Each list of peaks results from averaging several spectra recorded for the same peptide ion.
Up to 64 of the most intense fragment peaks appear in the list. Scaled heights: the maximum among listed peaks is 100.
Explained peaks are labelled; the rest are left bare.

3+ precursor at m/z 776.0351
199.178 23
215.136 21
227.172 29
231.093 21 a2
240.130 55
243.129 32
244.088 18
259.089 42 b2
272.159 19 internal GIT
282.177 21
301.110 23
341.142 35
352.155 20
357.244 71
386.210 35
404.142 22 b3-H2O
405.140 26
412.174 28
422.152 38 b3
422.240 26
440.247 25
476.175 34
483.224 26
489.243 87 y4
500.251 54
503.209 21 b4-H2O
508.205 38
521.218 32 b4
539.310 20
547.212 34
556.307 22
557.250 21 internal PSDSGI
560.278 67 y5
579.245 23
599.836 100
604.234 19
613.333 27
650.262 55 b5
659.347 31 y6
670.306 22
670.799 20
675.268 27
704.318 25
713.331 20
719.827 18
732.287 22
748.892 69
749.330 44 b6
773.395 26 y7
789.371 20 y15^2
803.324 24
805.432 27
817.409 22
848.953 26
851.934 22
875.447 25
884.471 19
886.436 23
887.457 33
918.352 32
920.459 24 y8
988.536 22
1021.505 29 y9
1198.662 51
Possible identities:
#1 EEYVEVPSDSGITFNVAPNMK (confidence 99%)
PTMs: none; Bond coverage: 11 of 20; Protein's organism: Zea mays; Residues whose order the peaks leave open: P7-I12, P18-K21

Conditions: Species sampled: Zea mays. Tandem mass spectra were obtained by CID.